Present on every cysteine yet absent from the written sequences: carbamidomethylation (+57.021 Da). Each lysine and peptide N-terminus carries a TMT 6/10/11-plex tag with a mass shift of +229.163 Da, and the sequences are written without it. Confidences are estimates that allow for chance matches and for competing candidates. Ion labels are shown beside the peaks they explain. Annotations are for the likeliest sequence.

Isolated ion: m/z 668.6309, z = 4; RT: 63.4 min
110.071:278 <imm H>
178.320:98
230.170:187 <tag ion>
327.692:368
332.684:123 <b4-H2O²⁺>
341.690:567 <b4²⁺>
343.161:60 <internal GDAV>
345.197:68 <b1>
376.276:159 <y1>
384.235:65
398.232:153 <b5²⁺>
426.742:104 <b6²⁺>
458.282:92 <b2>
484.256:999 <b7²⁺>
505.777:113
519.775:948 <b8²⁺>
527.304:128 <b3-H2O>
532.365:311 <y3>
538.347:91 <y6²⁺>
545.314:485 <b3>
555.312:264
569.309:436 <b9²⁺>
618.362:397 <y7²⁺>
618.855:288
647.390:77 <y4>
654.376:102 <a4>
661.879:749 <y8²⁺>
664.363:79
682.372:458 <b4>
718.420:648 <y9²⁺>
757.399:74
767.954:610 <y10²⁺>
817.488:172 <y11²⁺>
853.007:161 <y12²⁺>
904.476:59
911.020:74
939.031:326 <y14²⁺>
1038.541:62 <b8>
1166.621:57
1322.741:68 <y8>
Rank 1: DLSHIGDAVVISCAKDGVK
How sure: firm
Modified residues: only the fixed ones; Monoisotopic mass: 2670.4983 Da; Precursor mass error: -1.4 ppm; Intensity explained: 85%; Protein match: Proliferating cell nuclear antigen (PCNA, P12004); Position in protein: 150-168; Species: Homo sapiens; Measured neutral mass: 2670.494 Da; Residues whose order the peaks leave open: A14-K15, G17-V18

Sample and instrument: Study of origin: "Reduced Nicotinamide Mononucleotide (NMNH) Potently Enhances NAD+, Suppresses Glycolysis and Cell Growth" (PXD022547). Species of origin: Homo sapiens. The sample: material: cultured cells. Enzyme: trypsin. The mass spectrometer used was Orbitrap Fusion Lumos, with HCD as the fragmentation method.